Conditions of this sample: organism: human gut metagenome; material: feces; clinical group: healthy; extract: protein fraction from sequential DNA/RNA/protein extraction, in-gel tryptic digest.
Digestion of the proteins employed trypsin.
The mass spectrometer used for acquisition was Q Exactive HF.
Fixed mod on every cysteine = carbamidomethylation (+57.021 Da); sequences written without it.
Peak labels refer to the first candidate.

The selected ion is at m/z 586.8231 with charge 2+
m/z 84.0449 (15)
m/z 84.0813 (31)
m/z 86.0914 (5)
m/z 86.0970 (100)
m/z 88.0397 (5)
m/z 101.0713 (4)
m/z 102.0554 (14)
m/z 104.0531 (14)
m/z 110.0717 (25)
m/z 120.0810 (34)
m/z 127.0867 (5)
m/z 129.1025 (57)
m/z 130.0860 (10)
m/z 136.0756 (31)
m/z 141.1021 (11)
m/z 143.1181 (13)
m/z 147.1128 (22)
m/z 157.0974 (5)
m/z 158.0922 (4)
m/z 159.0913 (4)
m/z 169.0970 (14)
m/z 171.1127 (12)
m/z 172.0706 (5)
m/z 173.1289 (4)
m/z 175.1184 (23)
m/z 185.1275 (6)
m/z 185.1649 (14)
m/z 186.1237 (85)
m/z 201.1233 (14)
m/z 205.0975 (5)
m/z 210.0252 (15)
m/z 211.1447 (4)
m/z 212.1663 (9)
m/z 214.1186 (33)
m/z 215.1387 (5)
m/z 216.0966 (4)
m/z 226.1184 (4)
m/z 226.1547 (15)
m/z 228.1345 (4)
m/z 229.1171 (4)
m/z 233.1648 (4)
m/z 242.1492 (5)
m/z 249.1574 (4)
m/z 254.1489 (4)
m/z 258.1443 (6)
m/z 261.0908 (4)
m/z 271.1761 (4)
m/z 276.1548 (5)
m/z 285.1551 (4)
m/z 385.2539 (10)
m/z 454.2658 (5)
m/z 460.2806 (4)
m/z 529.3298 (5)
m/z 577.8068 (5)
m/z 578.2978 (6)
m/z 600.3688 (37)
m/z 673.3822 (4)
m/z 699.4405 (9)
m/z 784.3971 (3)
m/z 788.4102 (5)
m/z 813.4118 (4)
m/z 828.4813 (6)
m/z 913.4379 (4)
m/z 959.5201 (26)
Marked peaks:
147.1128: y1
600.3688: y5
699.4405: y6
828.4813: y7
959.5201: y8
214.1186: b2
129.1025: y1-H2O
130.0860: y1-NH3
186.1237: a2
201.1233: EV-CO internal
226.1547: PK internal
229.1171: EV internal
261.0908: ME internal
454.2658: EVPK internal
84.0449: immonium E-H2O
84.0813: immonium K-NH3
86.0970: immonium L/I
88.0397: immonium D
102.0554: immonium E
104.0531: immonium M
Top candidate: NVMEVPKLDK, 0.98
Modifications: none | Molecular formula: C51H89N13O16S | Calculated mass: 1171.6271 Da | Explained intensity: 59% | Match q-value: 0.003 | Precursor neutral mass: 1171.632 Da